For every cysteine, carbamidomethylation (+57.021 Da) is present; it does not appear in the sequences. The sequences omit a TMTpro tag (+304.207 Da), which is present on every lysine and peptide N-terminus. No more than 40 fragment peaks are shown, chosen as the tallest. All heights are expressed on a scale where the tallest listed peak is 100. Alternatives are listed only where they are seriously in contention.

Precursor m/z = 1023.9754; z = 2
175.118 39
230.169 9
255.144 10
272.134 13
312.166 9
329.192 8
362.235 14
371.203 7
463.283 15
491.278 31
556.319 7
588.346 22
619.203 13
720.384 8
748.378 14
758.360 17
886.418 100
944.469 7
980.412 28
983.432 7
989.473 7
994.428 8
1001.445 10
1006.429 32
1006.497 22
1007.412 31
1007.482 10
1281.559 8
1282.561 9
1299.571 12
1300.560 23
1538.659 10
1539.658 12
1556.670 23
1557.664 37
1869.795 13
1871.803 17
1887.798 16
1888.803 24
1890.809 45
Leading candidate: GEP[Oxidation]GSP[Oxidation]GENGAP[Oxidation]GQMGPR (35%)
Explained peaks: 175.118 [y1+]; 255.144 [y2-NH3+]; 312.166 [y3-NH3+]; 329.192 [y3+]; 362.235 [b1+]; 463.283 [a2+]; 491.278 [b2+]; 720.384 [a5+]; 748.378 [b5+]; 758.360 [y7+]; 886.418 [y9+]; 983.432 [y10-NH3+]; 1281.559 [y13-H2O+]; 1282.561 [y13-H2O+ isotope]; 1299.571 [y13+]; 1538.659 [y16-H2O+]; 1539.658 [y16-NH3+]; 1556.670 [y16+]; 1557.664 [y16+ isotope]

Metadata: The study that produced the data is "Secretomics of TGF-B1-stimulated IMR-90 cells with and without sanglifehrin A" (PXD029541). In terms of species, the sample is from Homo sapiens. The study asks whether the natural product sanglifehrin A, which targets the collagen chaperone cyclophilin B, reduces collagen secretion by activated myofibroblasts. The secreted proteins of TGF-beta1-stimulated IMR-90 lung fibroblasts, with and without sanglifehrin A, were profiled by TMT-labelled quantitative proteomics. Each run holds a fraction of one multiplexed pool. Sample details: strain: IMR-90; material: lung fibroblast culture supernatant (secretome); method: TMT multiplexed, Orbitrap Fusion Lumos; extract: tryptic peptides. Cleaved with trypsin.